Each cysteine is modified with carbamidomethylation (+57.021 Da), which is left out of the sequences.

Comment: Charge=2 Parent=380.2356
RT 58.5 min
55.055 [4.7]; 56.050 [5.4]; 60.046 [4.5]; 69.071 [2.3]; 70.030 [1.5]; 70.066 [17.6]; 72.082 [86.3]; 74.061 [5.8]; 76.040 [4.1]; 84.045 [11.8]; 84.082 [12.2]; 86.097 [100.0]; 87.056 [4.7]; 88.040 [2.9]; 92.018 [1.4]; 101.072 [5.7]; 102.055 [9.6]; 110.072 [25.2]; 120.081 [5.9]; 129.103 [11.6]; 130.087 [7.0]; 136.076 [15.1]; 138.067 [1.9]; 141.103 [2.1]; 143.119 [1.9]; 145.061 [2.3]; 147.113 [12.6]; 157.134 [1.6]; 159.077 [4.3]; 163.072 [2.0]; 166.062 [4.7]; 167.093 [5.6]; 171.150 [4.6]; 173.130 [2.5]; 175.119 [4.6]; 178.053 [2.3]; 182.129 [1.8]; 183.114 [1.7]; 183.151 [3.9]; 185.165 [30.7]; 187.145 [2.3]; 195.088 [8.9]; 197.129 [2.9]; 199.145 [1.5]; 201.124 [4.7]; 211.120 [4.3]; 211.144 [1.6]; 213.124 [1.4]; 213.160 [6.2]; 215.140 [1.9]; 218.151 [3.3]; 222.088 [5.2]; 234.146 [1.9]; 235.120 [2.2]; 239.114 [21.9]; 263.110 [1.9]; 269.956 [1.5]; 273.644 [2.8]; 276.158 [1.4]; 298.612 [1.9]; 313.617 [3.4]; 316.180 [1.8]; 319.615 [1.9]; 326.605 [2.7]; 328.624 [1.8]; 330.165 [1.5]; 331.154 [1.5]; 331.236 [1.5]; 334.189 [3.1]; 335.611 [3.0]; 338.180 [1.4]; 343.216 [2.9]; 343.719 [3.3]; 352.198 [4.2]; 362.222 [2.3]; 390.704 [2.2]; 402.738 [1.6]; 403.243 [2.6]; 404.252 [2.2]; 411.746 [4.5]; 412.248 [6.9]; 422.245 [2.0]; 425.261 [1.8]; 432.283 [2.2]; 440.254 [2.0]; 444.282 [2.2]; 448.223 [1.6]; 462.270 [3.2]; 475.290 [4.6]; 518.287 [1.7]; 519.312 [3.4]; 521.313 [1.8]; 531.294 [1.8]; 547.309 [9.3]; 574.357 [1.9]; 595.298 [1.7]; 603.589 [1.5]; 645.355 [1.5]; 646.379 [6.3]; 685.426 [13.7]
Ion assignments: {"y1 +K": 147.113, "y2 +A": 218.151, "y3 +L": 331.236, "y4 +T": 432.283, "y5 +D": 547.309, "y6 +V": 646.379, "b2 +IV": 213.160, "y1-H2O": 129.103, "y1-NH3": 130.087, "y2-NH3": 201.124, "a2": 185.165, "int. TL-CO": 187.145, "int. TL-H2O": 197.129, "int. TL": 215.140, "int. DTL": 330.165, "immonium V": 72.082, "immonium T": 74.061, "immonium K-NH3": 84.082, "immonium L/I": 86.097, "immonium D": 88.040}
Best candidate: IVDTLAK (0.98)
Modifications: none
Formula: C34H62N8O11
Calculated mass: 758.4538 Da
Precursor mass error: +3.7 ppm
Matched intensity: 49%
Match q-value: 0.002
Protein match: Sterol esterase TGL1 (TGL1, P34163)
Residues: 240-246

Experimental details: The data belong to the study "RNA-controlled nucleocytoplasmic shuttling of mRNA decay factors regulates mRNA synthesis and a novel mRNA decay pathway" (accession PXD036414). In terms of species, the sample is from Saccharomyces cerevisiae. Sample details: treatment: anti-FLAG pull-down (bait Xrn1-FLAG); extract: SDS-PAGE in-gel tryptic digest. Digested with trypsin. Fragmentation: HCD; instrument: Q Exactive.